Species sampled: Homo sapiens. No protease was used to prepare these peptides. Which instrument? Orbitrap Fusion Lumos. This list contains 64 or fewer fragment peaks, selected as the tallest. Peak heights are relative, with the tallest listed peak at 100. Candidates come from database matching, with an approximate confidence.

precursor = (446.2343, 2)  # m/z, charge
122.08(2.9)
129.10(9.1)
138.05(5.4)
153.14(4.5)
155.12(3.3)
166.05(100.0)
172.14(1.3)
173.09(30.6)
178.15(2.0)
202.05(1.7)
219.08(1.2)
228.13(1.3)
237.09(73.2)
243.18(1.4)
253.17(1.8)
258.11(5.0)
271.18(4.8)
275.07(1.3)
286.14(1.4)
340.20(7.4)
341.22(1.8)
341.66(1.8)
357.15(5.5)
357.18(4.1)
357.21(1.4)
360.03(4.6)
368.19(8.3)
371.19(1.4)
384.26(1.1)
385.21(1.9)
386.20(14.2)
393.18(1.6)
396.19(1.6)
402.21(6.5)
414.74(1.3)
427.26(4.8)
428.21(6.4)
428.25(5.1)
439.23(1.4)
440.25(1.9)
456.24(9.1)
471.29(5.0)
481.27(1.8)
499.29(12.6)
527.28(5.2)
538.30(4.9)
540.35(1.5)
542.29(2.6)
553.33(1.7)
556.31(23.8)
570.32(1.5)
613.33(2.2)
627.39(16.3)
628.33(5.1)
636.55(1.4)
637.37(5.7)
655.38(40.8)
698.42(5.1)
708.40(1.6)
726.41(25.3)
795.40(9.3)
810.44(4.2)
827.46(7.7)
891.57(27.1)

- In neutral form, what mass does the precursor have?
  Take the m/z, subtract 1.00728, multiply what remains by 2, and you get 890.454 Da.

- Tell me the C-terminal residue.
  The residue is methionine (M).

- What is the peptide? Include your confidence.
    KAADIGVAM(+15.99), confident

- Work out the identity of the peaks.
  166.05 is y1 | 172.14 is a2 | 173.09 is y2-CH4SO | 219.08 is y2-H2O | 228.13 is GVA internal | 237.09 is y2 | 243.18 is a3 | 253.17 is b3-H2O | 258.11 is AAD internal | 271.18 is b3 | 286.14 is DIG internal | 341.22 is IGVA internal | 357.18 is ADIG internal | 368.19 is b4-H2O | 371.19 is AADI internal | 385.21 is DIGV internal | 386.20 is b4 | 393.18 is y4 | 471.29 is a5 | 481.27 is b5-H2O | 499.29 is b5 | 538.30 is b6-H2O | 556.31 is b6 | 627.39 is a7 | 628.33 is y7-CH4SO | 637.37 is b7-H2O | 655.38 is b7 | 698.42 is a8 | 708.40 is b8-H2O | 726.41 is b8

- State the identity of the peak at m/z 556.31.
  m/z 556.31 is assigned as b6, that is, the first 6 residues (KAADIG), charge 1+.